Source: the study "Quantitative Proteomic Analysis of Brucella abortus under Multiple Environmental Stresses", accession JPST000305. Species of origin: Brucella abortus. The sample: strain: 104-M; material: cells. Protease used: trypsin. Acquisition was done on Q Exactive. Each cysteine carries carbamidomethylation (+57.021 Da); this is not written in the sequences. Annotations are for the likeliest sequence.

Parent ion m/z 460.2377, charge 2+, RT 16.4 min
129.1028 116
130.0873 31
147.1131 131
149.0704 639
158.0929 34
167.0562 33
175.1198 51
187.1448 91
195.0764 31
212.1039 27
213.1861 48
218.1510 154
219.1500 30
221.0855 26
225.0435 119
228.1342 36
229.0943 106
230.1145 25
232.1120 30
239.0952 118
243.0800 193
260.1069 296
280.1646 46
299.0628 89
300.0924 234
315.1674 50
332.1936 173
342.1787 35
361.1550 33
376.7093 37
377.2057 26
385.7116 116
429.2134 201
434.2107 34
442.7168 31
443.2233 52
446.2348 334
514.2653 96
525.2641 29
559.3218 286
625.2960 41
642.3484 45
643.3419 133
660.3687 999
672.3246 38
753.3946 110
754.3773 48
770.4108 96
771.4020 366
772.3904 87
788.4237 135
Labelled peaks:
m/z 147.1131: y(1) +K
m/z 218.1510: y(2) +A
m/z 332.1936: y(3) +N
m/z 446.2348: y(4) +N
m/z 559.3218: y(5) +L
m/z 280.1646: y(5)²⁺
m/z 660.3687: y(6) +T
m/z 788.4237: y(7) +Q
m/z 260.1069: b(2) +MQ
m/z 361.1550: b(3) +T
m/z 129.1028: y(1)-H2O
m/z 130.0873: y(1)-NH3
m/z 315.1674: y(3)-NH3
m/z 429.2134: y(4)-NH3
m/z 643.3419: y(6)-NH3
m/z 770.4108: y(7)-H2O
m/z 771.4020: y(7)-NH3
m/z 385.7116: y(7)-H2O²⁺
m/z 243.0800: b(2)-NH3
m/z 232.1120: a(2)
m/z 212.1039: internal-QT-H2O
m/z 228.1342: internal-LN
m/z 229.0943: internal-NN
m/z 230.1145: internal-QT
m/z 342.1787: internal-LNN
m/z 443.2233: internal-TLNN
Match: MQTLNNAK
Chance of being right: 99%
Other contenders: n/a
Modified residues: none
Elemental formula: C37H66N12O13S
Monoisotopic mass: 918.4593 Da
Precursor error: +1.7 ppm
Bond coverage: 7 of 7
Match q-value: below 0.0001
Protein match: DhaL domain-containing protein (BruAb1_1615, Q57BP8)
Neutral mass: 918.461 Da
Order not fixed by the main ion series: none